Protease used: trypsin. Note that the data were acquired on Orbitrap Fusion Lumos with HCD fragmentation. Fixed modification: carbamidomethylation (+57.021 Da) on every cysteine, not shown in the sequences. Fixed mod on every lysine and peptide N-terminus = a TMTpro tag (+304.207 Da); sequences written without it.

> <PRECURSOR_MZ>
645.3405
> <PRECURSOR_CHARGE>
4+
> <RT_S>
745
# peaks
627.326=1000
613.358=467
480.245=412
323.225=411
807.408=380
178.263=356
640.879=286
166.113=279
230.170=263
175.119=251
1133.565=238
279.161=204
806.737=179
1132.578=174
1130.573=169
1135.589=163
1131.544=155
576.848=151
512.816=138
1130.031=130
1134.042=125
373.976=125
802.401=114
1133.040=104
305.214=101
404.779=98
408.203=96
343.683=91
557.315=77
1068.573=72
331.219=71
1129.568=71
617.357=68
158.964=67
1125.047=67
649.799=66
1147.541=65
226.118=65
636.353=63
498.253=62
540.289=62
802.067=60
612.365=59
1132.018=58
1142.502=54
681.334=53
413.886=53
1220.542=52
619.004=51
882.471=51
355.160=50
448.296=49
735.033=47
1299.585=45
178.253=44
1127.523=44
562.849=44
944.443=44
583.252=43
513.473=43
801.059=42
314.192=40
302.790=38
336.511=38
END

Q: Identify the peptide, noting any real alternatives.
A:
1. AKSEQQPQEEEEPERR 0.99

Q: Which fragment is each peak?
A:
mz,ion
166.113,y2++
175.119,y1
279.161,y4++
305.214,intact tag
314.192,y2-NH3
331.219,y2
343.683,y5++
355.160,internal-PQE
404.779,b2++
408.203,y6++
448.296,b3++
512.816,b4++
540.289,y4-NH3
557.315,y4
576.848,b5++
640.879,b6++
649.799,y10++
735.033,y15+++
882.471,b10++
944.443,y7